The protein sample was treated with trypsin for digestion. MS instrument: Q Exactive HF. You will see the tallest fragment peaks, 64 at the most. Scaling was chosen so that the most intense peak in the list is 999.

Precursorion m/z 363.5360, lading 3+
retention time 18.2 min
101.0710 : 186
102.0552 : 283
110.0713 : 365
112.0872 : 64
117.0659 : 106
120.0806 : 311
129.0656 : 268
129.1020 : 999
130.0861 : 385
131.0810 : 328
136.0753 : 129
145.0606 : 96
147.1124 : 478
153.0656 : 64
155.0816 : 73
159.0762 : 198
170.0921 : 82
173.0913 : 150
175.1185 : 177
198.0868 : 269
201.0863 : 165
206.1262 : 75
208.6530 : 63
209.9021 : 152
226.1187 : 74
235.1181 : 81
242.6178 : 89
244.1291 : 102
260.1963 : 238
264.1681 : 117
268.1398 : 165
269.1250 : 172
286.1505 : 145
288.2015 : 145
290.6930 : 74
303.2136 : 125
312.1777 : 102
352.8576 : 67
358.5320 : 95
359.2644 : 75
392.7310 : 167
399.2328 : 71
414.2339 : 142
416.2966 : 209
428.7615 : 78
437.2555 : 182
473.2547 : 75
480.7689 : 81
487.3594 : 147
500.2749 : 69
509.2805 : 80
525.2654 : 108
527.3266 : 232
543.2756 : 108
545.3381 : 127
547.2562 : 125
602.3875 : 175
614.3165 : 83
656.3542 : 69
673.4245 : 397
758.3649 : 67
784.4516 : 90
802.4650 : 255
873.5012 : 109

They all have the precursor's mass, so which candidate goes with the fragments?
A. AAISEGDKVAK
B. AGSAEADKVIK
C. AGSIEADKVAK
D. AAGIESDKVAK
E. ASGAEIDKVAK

AGSAEADKVIK, choice B.

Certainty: 99%
Fragment ions:
mz,ion
129.1020,y_1-H2O
147.1124,y_1
673.4245,y_6
130.0861,y_1-NH3
102.0552,immonium E
198.0868,b_3-H2O
129.0656,b_2
802.4650,y_7
260.1963,y_2
101.0710,a_2
437.2555,y_8^2
602.3875,y_5
269.1250,b_4-H2O
392.7310,y_7-H2O^2
487.3594,y_4
414.2339,int. ADKV
873.5012,y_8
784.4516,y_7-H2O
480.7689,y_9^2
509.2805,y_10^2
359.2644,y_3
500.2749,y_10-H2O^2